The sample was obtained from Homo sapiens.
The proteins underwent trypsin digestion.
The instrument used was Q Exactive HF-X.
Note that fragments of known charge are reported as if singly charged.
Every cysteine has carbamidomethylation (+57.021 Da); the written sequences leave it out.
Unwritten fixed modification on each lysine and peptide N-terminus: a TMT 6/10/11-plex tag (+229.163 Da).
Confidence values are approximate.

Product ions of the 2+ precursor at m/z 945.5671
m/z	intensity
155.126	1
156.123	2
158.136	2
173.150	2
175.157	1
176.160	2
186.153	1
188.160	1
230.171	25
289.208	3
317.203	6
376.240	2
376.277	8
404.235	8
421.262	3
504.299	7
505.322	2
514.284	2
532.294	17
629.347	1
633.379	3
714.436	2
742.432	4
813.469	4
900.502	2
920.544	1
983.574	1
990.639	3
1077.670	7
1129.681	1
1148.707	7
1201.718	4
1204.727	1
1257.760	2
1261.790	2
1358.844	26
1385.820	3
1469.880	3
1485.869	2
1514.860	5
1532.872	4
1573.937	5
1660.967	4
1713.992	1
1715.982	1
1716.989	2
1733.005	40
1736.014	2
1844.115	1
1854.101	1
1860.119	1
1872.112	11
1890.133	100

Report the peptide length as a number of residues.
A total of 11 residues.

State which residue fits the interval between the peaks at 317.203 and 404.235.
That is a gap of 87.032, so it matches serine (S) (residue mass 87.032).

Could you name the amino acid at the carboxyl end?
That is lysine (K).

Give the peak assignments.
376.277 y1
505.322 y2
633.379 y3
990.639 y4
1077.670 y5
1148.707 y6
1261.790 y7
1358.844 y8
1573.937 y10
317.203 b1
404.235 b2
532.294 b3
629.347 b4
742.432 b5
813.469 b6
900.502 b7
1257.760 b8
1385.820 b9
1514.860 b10
1469.880 y9-NH3
514.284 b3-H2O
289.208 a1
376.240 a2
504.299 a3
714.436 a5
1890.133 p
230.171 intact tag

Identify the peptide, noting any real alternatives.
SSQPLASKQEK [0.99]

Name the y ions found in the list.
y1, y2, y3, y4, y5, y6, y7, y8 and y10.

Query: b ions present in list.
b1, b2, b3, b4, b5, b6, b7, b8, b9 and b10.

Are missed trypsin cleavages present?
No cut occurred after K8, so the count is 1.